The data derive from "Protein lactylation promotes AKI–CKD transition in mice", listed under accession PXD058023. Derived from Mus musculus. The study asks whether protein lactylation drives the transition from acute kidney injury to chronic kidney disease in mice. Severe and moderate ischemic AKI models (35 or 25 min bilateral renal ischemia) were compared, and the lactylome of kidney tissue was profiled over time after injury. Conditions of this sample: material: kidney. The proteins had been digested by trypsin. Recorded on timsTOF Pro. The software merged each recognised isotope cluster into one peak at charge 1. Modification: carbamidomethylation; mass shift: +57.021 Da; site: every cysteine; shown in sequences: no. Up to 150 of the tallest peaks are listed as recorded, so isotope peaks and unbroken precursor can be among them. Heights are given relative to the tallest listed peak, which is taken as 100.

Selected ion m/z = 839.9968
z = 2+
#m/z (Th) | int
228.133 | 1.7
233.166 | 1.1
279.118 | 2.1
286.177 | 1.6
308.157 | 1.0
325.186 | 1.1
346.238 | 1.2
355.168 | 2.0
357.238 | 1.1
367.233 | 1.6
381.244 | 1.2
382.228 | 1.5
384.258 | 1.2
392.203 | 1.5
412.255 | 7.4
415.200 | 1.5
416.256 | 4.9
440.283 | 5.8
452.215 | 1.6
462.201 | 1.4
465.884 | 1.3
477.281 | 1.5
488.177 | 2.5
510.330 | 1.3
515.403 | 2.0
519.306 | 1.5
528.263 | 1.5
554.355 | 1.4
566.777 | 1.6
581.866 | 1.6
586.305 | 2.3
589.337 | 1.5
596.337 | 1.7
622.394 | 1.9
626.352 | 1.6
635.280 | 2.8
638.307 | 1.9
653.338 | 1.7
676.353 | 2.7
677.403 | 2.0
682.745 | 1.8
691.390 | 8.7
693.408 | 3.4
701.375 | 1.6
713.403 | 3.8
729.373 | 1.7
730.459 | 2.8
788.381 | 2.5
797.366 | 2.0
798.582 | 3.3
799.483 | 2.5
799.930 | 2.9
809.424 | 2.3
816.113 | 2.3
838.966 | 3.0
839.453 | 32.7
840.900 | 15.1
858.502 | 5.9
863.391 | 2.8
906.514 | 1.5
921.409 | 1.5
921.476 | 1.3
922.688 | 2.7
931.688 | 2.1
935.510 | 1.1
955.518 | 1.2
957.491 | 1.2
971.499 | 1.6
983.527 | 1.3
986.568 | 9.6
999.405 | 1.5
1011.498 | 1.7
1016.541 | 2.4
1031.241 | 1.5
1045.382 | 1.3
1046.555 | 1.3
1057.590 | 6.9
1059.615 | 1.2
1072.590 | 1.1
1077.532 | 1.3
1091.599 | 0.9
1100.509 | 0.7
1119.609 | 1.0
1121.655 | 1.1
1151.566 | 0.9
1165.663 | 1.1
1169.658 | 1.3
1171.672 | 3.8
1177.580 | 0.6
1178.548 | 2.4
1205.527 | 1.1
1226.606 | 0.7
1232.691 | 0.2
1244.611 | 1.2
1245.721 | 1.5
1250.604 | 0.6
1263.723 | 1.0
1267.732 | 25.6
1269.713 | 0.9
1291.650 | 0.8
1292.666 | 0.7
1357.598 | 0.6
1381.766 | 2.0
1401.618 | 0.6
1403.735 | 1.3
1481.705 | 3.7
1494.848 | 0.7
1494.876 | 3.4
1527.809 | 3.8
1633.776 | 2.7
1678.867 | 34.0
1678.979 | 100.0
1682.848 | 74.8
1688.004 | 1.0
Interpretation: LALNPLAQEK(+86.04)VLQR
Probability correct: 90%
Modifications: hydroxyisobutyrylation on K10
Matched intensity: 36%
Bond coverage: 7 of 13
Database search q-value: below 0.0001
Protein match: 2',5'-phosphodiesterase 12 (Pde12, Q3TIU4)
Observed mass: 1677.979 Da
Explained peaks: {"416.256": "y3", "858.502": "y6", "986.568": "y7", "1057.590": "y8", "1267.732": "y10", "1381.766": "y11", "691.390": "y11++", "1494.876": "y12", "412.255": "b4", "622.394": "b6", "1263.723": "b11", "1245.721": "b11-H2O", "384.258": "a4", "1678.979": "precursor"}